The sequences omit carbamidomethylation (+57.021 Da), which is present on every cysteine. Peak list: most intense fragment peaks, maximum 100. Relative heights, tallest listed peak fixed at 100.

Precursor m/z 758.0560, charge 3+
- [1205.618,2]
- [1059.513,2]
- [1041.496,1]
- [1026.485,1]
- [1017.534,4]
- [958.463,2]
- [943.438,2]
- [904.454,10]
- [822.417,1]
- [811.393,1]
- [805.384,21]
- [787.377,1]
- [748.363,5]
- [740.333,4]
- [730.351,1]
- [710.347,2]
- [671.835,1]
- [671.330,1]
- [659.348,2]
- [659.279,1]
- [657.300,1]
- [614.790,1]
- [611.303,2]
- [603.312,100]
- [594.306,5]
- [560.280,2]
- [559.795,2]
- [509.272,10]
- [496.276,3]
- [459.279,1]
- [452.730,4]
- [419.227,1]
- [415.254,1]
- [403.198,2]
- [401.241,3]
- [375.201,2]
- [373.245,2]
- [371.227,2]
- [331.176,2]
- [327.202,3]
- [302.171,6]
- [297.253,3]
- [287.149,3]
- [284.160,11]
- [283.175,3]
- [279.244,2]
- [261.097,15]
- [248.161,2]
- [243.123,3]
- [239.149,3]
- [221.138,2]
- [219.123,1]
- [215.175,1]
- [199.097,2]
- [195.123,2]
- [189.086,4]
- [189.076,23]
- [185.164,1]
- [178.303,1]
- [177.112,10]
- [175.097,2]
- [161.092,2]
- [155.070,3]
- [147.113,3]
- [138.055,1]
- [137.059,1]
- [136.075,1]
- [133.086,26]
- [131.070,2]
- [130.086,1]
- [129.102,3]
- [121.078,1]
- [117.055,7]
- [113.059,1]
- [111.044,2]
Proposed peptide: unidentified
Precursor neutral mass: 2271.146 Da

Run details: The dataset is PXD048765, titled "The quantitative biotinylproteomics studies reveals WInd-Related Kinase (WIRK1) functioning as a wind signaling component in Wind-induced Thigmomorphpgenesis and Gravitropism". Sampled organism(s): Arabidopsis thaliana. Sample conditions: material: aerial parts; treatment: wind 4 m/s for 5 min; genotype: MKK1-TurboID transgenic. These spectra were measured on Orbitrap Fusion Lumos.